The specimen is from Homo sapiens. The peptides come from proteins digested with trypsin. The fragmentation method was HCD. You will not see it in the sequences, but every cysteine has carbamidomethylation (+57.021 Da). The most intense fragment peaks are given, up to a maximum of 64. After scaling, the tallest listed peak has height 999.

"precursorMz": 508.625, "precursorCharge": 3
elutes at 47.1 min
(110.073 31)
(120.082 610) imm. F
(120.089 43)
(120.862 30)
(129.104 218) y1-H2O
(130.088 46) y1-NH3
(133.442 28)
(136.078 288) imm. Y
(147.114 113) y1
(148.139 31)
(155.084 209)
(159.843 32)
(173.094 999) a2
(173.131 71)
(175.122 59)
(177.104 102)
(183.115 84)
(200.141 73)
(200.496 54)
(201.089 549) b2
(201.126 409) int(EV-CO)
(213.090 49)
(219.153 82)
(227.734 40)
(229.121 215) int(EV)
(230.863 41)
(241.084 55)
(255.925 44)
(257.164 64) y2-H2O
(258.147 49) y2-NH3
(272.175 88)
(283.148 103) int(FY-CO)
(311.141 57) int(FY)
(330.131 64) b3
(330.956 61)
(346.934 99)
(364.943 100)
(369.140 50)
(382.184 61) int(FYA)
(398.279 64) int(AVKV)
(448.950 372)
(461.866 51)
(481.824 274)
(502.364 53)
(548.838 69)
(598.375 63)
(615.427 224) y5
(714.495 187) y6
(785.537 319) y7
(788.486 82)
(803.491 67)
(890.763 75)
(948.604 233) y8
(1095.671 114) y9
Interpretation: AEEVFYAVKVLQK - almost certain, 99%
Chemical formula: C72H114N16O20
Theoretical neutral mass: 1522.8395 Da
Explained intensity: 65%
Stretches of unproven order: A1-E2, K9-Q12